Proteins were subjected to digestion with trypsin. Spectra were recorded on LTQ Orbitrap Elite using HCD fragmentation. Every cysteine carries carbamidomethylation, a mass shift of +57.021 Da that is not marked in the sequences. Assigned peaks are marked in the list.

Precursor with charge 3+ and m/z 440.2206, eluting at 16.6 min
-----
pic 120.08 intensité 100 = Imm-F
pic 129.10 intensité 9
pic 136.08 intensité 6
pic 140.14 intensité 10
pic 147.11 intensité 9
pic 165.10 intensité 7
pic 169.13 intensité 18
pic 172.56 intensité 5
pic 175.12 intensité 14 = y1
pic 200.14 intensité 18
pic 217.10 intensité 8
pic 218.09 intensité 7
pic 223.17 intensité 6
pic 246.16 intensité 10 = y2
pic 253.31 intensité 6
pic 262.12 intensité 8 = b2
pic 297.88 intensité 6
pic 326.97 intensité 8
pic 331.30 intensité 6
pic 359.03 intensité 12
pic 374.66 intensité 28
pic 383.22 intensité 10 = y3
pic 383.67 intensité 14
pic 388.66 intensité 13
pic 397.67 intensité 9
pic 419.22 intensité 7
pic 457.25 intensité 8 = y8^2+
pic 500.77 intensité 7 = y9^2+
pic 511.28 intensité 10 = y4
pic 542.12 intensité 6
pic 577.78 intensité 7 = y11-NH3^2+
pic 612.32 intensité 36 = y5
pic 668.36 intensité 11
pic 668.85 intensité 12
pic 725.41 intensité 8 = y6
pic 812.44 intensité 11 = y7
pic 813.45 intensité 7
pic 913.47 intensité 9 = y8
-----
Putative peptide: FNGSTSLTQHAR
Estimated confidence: 99%
PTMs: none
Elemental formula: C55H87N19O19
Share of listed intensity explained: 49%
Bond coverage: 10 of 11
Precursor neutral mass: 1317.640 Da
Residues whose order the peaks leave open: F1-N2